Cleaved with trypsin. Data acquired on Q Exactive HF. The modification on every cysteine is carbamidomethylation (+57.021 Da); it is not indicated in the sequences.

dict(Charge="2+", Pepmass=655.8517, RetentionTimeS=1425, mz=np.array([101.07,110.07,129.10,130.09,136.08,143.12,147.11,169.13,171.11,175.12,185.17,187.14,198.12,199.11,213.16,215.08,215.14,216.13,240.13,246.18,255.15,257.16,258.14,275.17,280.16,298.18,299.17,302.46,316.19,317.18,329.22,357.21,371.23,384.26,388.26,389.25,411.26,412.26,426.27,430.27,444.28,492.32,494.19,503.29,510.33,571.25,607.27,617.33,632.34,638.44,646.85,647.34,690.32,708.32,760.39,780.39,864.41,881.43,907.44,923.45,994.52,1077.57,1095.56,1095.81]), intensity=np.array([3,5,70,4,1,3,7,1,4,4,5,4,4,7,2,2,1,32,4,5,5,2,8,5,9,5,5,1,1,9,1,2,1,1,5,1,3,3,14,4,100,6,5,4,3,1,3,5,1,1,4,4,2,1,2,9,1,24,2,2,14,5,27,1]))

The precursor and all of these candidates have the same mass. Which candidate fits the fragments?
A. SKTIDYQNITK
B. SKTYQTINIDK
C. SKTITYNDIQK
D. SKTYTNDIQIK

Best fit: C
How many b and y ions does each candidate match? 7 for A, 5 for B, 13 for C and 7 for D.

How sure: near certain, 99%
Identified fragments:
101.07: imm(Q)
129.10: y1-H2O
130.09: y1-NH3
136.08: imm(Y)
147.11: y1
187.14: TI-CO internal
198.12: b2-H2O
199.11: b2-NH3
215.14: TI internal
216.13: b2
257.16: y2-H2O
258.14: y2-NH3
275.17: y2
298.18: TIT-H2O internal
299.17: b3-H2O
316.19: TIT internal
317.18: b3
371.23: y3-NH3
388.26: y3
412.26: b4-H2O
430.27: b4
444.28: KTIT internal
494.19: TYND internal
503.29: y4
617.33: y5
646.85: parent-H2O++
647.34: parent-NH3++
780.39: y6
864.41: y7-NH3
881.43: y7
923.45: b8
994.52: y8
1077.57: y9-H2O
1095.56: y9